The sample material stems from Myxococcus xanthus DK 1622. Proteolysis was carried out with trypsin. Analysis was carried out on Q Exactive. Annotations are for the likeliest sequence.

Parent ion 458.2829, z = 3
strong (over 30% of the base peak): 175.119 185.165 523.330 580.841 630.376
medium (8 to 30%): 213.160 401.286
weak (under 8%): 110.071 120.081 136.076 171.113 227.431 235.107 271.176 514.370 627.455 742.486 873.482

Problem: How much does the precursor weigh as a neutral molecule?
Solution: Take the m/z, subtract 1.00728, multiply what remains by 3, and you get 1371.827 Da.

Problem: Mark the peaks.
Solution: {"175.12": "y1+ +R", "401.29": "y3+ +LL", "514.37": "y4+ +L", "627.46": "y5+ +L", "742.49": "y6+ +D", "523.33": "y8++ +FR", "580.84": "y9++ +D", "630.38": "y10++ +V", "213.16": "b2+ +LV", "271.18": "y2-NH3+", "185.17": "a2+", "120.08": "imm F"}

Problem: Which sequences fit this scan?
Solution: LVDFRDLLLLR (99%)

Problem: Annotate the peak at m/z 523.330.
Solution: The peak at m/z 523.330 is y8++: the last 8 residues (FRDLLLLR), charge 2+.